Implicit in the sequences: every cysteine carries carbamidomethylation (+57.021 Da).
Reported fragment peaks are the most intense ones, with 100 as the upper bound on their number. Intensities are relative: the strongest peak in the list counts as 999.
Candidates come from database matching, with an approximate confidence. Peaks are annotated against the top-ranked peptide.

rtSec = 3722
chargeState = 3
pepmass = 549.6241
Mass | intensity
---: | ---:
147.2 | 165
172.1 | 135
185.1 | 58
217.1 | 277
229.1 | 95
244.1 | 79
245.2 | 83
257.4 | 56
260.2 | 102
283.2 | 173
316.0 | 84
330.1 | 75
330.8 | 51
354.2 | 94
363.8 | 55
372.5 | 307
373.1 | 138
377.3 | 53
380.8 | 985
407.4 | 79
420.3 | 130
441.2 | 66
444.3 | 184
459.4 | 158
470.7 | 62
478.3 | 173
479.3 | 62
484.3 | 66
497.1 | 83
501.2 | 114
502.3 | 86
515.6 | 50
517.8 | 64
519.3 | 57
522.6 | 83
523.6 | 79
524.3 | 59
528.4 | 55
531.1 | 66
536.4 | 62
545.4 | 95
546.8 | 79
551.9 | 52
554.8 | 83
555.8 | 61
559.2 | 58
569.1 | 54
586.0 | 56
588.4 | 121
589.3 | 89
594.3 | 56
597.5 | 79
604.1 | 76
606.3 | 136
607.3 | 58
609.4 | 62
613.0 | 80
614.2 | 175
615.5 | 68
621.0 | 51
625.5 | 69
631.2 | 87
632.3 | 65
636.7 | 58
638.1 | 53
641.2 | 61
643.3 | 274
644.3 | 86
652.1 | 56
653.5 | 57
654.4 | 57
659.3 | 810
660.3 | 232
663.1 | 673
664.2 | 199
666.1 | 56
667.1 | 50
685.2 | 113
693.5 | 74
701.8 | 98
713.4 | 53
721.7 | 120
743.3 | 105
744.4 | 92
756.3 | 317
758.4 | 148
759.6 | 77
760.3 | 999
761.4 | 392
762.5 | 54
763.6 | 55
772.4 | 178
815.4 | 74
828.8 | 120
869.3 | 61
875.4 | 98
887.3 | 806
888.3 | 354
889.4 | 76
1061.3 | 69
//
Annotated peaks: y1 147.2, a2 217.1, b2 245.2, y2 260.2, a3 373.1, y7^2+ 380.8, y3 407.4, b7^2+ 444.3, y4 478.3, y4 iso1 479.3, y5-H2O 588.4, y5 606.3, y5 iso1 607.3, b11^2+ 621.0, b5-H2O 641.2, b5 659.3, b5 iso1 660.3, y6 663.1, y6 iso1 664.2, y12^2+ 701.8, y13^2+ 758.4, y7 760.3, y7 iso1 761.4, b6 772.4, y8 875.4, b7 887.3, b7 iso1 888.3
Best hit: MIREEIDPGQAFIK (99%)
Chemical formula: C73H119N19O22S | Theoretical neutral mass: 1645.8498 Da | Precursor error: +0.4 ppm | Protein match: Glutaconate CoA-transferase subunit B (gctB, D6GTN2) | Location: 247-260 | Protein's organism: Filifactor alocis | Observed mass: 1645.850 Da | Order taken from the database: R3-E5

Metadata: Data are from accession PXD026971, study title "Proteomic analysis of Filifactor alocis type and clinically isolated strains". Source organism: Filifactor alocis. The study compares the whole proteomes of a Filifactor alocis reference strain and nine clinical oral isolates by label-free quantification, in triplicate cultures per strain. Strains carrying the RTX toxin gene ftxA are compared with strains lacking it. Experimental condition: material: cells; medium: fastidious anaerobe agar; time: 3 days; extract: tryptic digest (PreOmics iST). Digestion enzyme: trypsin. For these measurements the instrument was Orbitrap Fusion and fragmentation was done by HCD. MS2 resolution: low (0.5 m/z tolerance).